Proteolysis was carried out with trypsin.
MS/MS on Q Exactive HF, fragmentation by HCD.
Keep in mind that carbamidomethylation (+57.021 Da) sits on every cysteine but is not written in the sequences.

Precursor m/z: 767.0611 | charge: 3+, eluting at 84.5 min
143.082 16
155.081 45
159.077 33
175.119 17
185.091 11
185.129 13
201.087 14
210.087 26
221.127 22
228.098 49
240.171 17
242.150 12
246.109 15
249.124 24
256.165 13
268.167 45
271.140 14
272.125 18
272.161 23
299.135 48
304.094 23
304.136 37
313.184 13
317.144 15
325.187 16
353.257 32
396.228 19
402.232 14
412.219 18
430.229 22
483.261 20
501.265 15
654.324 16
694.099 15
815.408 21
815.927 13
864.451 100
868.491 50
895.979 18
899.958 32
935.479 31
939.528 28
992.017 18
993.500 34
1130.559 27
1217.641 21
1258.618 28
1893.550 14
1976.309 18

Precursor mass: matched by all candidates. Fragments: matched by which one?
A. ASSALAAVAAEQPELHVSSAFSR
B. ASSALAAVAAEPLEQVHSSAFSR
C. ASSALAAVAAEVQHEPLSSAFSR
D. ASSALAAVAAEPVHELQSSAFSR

ASSALAAVAAEVQHEPLSSAFSR (C). b and y ions matched: 11 for A, 11 for B, 14 for C and 11 for D.

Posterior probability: 0.99
Interpreted peaks: 143.082 -> internal-AA, 159.077 -> b2, 175.119 -> y1, 185.129 -> internal-AL, 201.087 -> internal-AE, 228.098 -> b3-H2O, 242.150 -> internal-AAV, 246.109 -> b3, 256.165 -> internal-ALA, 272.125 -> internal-AAE, 272.161 -> internal-SAL, 299.135 -> b4-H2O, 317.144 -> b4, 402.232 -> a5, 412.219 -> b5-H2O, 430.229 -> b5, 483.261 -> b6-H2O, 501.265 -> b6, 654.324 -> y6, 864.451 -> y8, 899.958 -> y17 2+, 935.479 -> y18 2+, 992.017 -> y19 2+, 993.500 -> y9, 1130.559 -> y10, 1258.618 -> y11